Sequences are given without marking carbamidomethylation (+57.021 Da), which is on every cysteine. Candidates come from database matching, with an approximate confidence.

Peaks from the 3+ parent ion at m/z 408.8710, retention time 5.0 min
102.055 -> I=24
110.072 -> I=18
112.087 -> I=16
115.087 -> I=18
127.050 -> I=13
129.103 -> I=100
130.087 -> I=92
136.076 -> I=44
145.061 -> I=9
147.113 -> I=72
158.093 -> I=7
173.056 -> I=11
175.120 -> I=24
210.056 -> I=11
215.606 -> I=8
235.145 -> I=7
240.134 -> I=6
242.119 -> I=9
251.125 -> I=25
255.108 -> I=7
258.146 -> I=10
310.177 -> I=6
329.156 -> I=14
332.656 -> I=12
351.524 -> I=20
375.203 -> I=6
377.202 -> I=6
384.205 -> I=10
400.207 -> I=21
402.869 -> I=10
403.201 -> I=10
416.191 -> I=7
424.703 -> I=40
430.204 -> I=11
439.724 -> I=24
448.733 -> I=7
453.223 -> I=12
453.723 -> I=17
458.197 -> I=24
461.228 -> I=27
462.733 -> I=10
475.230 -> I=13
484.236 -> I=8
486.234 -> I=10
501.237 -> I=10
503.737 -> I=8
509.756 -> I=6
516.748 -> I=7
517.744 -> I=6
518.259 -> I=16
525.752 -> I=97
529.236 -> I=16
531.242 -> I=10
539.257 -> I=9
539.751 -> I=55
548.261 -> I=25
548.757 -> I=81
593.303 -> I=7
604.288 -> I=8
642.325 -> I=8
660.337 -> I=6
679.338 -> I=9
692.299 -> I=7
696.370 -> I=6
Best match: GDREAYRTEK
Estimated probability: 0.99
Other contenders: none found
PTMs: none
Molecular formula: C50H81N17O19
Monoisotopic mass: 1223.5895 Da
Error: +1.4 ppm
Share of listed intensity explained: 54%
Bonds covered: 8 of 9
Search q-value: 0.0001
Protein match: Plectin/eS10 N-terminal domain-containing protein (rps-10, O01869)
Protein's organism: Caenorhabditis elegans
Neutral mass: 1223.591 Da
Order not shown by the fragments: G1-D2
Fragment ions: imm(E) = 102.055 | imm(R-NH3) = 112.087 | y1-H2O = 129.103 | y1-NH3 = 130.087 | imm(Y) = 136.076 | a2 = 145.061 | y1 = 147.113 | b2 = 173.056 | y2-H2O = 258.146 | b3 = 329.156 | y6-H2O++ = 375.203 | y3 = 377.202 | y6++ = 384.205 | precursor-H2O+++ = 402.869 | precursor-NH3+++ = 403.201 | b7-NH3++ = 416.191 | b7++ = 424.703 | a4 = 430.204 | y7-H2O++ = 439.724 | y7++ = 448.733 | b4 = 458.197 | b8++ = 475.230 | y8-NH3++ = 518.259 | b5 = 529.236 | b9-NH3++ = 531.242 | b9++ = 539.751 | y5-NH3 = 679.338 | b6 = 692.299 | y5 = 696.370

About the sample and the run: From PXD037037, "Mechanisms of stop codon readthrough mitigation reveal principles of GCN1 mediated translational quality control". Organisms in this study: Caenorhabditis elegans and Homo sapiens. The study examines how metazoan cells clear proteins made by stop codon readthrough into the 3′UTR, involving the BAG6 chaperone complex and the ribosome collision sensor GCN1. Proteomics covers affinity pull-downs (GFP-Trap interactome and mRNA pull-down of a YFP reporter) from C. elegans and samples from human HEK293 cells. Protein digestion was performed with trypsin. For these measurements the instrument was Q Exactive HF and fragmentation was done by HCD.